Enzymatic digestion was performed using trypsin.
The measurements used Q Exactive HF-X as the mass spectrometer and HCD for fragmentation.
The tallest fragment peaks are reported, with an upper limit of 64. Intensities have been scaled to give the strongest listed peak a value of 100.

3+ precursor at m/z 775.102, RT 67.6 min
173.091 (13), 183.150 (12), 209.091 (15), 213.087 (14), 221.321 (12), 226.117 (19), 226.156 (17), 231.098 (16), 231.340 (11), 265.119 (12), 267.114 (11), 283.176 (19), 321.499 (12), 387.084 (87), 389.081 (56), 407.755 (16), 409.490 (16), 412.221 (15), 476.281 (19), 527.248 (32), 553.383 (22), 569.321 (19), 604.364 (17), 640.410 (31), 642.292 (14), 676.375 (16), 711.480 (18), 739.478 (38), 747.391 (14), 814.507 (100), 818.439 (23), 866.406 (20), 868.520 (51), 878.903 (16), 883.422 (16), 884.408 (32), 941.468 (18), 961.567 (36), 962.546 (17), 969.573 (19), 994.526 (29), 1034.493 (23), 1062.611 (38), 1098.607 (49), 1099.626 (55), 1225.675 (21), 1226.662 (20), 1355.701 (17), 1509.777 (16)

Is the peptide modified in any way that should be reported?
No, none to report.

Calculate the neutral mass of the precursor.
2322.284 Da; that is (m/z − 1.00728) times 3.

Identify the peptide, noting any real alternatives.
RVLALSVETEYTFPLTEKVK 0.99

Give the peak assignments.
407.755 → y7++
476.281 → b9-H2O++
553.383 → b5+
604.364 → y5+
640.410 → b6+
711.480 → a7+
739.478 → b7+
814.507 → y7+
868.520 → b8+
961.567 → y8+
969.573 → b9+
1062.611 → y9+
1098.607 → b10+
1225.675 → y10+
1509.777 → b13+

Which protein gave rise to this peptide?
Large ribosomal subunit protein uL10 (Rplp0, P14869), residues 247 to 266.

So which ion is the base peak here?
mz=814.507; ion=y7+; description=the last 7 residues (PLTEKVK), charge 1+